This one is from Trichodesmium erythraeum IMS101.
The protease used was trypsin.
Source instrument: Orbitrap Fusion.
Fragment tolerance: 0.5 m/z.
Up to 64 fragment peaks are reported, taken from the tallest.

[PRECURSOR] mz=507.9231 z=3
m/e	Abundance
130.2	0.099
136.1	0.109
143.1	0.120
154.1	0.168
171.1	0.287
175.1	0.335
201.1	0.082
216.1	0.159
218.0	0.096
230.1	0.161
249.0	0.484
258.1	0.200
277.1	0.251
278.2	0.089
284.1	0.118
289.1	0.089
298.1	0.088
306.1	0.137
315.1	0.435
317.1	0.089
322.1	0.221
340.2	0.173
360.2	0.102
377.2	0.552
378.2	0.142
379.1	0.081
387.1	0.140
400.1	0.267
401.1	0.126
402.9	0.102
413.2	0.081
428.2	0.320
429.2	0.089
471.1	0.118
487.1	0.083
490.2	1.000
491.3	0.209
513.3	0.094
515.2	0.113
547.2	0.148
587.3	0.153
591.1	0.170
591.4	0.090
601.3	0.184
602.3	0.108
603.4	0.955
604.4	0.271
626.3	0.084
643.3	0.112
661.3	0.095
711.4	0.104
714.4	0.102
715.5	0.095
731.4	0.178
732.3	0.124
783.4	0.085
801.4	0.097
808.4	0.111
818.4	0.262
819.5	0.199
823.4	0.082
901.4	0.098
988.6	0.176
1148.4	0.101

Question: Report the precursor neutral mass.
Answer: By the relation M = (m/z − 1.00728) × 3, M is 1520.747 Da.

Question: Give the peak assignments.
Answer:
  175.1 y1+ +R
  306.1 y2+ +M
  377.2 y3+ +A
  490.2 y4+ +L
  603.4 y5+ +L
  731.4 y6+ +Q
  818.4 y7+ +S
  988.6 y9+ +GI
  277.1 b2+ +FE
  289.1 y2-NH3+
  360.2 y3-NH3+
  714.4 y6-NH3+
  801.4 y7-NH3+
  387.1 b7-H2O++
  901.4 b8-H2O+
  249.0 a2+
  378.2 y3+ 13C
  491.3 y4+ 13C
  604.4 y5+ 13C

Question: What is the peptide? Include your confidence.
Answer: FEPC[Carbamidomethyl]GISQLLAMR [99%]

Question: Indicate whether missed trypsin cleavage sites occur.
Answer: No.

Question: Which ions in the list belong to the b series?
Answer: b2.

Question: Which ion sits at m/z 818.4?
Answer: m/z 818.4 represents y7+, namely the last 7 residues (SQLLAMR), charge 1+.